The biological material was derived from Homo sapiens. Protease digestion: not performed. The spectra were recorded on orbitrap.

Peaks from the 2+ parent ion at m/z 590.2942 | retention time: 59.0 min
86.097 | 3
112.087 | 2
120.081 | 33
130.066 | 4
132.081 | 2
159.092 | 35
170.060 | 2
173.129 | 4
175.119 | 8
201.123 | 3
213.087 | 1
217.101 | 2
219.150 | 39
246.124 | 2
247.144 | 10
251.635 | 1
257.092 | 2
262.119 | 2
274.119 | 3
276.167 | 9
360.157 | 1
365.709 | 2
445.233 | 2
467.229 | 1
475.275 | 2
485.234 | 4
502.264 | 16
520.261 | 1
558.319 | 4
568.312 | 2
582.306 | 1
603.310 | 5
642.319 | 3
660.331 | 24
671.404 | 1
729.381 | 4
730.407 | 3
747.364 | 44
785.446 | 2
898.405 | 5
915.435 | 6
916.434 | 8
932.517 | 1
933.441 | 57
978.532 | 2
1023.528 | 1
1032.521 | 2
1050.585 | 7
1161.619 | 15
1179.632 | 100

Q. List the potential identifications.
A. FVWSGTPETR
Estimated probability: 99%

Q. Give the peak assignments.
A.
175.119	y1
276.167	y2
502.264	y4
603.310	y5
660.331	y6
747.364	y7
933.441	y8
467.229	y8^2+
1032.521	y9
247.144	b2
520.261	b4
485.234	y4-17
642.319	y6-18
915.435	y8-18
219.150	a2
246.124	internal WS-28
274.119	internal WS
112.087	imm(R-17)
120.081	imm(F)
159.092	imm(W)